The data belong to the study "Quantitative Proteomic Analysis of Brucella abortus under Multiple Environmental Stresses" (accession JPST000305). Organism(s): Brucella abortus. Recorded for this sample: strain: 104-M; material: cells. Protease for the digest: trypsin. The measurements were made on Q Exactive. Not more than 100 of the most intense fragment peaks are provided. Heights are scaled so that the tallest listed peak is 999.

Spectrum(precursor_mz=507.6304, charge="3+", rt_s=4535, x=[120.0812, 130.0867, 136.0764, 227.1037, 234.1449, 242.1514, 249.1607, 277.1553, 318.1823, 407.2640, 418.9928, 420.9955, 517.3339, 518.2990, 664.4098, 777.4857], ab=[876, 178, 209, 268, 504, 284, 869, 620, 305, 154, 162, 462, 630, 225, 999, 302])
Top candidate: YILQPEIFGLLSK (99%)
Monoisotopic mass: 1519.8650 Da | Mass error: +2.9 ppm | Intensity explained: 89% | Cleavages seen: 6 of 12 | Taxon: Brucella abortus | Order not fixed by the main ion series: Y1-I2, L3-Q4, P5-E6, G9-L11, S12-K13
Fragment assignments:
- imm(F), 120.0812
- y1-NH3, 130.0867
- imm(Y), 136.0764
- PE internal, 227.1037
- y2, 234.1449
- LQ internal, 242.1514
- a2, 249.1607
- b2, 277.1553
- IFG internal, 318.1823
- y5, 517.3339
- b4, 518.2990
- y6, 664.4098
- y7, 777.4857